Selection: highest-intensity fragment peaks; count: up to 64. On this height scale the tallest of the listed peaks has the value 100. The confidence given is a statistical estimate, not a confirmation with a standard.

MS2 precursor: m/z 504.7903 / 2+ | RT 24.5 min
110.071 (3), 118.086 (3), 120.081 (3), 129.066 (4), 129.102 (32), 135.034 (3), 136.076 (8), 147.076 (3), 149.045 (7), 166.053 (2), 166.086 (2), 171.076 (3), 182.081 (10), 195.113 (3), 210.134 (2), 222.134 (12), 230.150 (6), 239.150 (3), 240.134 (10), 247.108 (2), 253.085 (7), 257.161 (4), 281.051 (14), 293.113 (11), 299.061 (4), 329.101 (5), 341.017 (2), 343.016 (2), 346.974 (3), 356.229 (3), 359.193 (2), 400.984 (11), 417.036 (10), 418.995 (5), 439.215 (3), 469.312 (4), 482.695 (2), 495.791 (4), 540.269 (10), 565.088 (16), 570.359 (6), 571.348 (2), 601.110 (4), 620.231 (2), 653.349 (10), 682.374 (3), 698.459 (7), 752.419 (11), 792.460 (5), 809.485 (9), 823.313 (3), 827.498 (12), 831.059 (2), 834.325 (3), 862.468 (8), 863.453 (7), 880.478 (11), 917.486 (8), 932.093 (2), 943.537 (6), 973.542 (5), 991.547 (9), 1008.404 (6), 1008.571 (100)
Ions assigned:
182.08 y1
439.22 y3
540.27 y4
653.35 y5
752.42 y6
880.48 y7
257.16 b2
356.23 b3
469.31 b4
570.36 b5
698.46 b6
827.50 b7
293.11 y2-H2O
862.47 y7-H2O
863.45 y7-NH3
239.15 b2-H2O
240.13 b2-NH3
809.49 b7-H2O
1008.57 precursor
359.19 int(TKE)
136.08 imm. Y
Candidates, best first:
- KQVITKEY (99%)
Mods: none
Chemical formula: C46H77N11O14
Error: +0.9 ppm
Cleavages seen: 7 of 7
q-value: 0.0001
Organism: Homo sapiens
Order taken from the database: none

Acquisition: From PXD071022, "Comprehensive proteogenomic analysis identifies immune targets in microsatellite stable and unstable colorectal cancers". Material from Homo sapiens was analysed. The peptides were analyzed without enzymatic digestion. Measurements were performed with Orbitrap Ascend as the instrument.